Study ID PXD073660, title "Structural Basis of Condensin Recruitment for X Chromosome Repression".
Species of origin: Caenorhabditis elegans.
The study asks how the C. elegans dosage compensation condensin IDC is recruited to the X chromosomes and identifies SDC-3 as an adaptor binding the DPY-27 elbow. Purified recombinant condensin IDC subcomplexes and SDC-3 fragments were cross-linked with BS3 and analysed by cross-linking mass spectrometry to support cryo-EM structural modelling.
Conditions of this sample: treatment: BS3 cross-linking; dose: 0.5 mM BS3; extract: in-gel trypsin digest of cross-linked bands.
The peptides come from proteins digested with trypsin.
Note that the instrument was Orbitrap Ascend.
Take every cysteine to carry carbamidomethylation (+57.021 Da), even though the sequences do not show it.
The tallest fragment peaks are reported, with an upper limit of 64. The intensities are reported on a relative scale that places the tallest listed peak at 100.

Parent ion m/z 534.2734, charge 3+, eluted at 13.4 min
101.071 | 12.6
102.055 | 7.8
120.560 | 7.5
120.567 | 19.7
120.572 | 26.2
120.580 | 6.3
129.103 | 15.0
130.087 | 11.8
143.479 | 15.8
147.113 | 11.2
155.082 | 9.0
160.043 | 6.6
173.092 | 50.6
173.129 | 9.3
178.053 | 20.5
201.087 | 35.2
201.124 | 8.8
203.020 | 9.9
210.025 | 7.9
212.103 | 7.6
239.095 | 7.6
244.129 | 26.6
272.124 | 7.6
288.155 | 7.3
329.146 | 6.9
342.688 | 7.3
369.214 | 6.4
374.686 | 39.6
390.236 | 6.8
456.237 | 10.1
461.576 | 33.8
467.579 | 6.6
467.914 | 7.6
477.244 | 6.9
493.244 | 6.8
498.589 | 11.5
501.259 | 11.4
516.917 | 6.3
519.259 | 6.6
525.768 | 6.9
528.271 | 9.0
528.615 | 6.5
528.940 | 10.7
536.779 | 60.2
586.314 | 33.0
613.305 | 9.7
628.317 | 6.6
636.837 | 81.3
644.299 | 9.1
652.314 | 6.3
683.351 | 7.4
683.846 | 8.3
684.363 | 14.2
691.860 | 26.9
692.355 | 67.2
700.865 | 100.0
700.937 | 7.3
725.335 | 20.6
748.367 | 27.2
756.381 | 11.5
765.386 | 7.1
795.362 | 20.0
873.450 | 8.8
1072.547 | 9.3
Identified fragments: 147.113 y1+ +K, 873.450 y7+, 501.259 y8++ +Q, 1072.547 y9+ +A, 536.779 y9++, 586.314 y10++ +V, 636.837 y11++ +T, 700.865 y12++ +Q, 467.579 y12+++, 765.386 y13++ +E, 201.087 b2+ +AE, 329.146 b3+ +Q, 129.103 y1-H2O+, 130.087 y1-NH3+, 628.317 y11-NH3++, 691.860 y12-H2O++, 692.355 y12-NH3++, 756.381 y13-H2O++, 173.092 a2+, 528.271 parent-H2O+++, 173.129 internal TV-CO, 201.124 internal TV, 101.071 immonium Q, 102.055 immonium E, 467.914 y12+++ iso1
Assignment: AEQTVAQNK(fo)NRGEK
Est. probability: 0.55
Precursor neutral mass: 1599.798 Da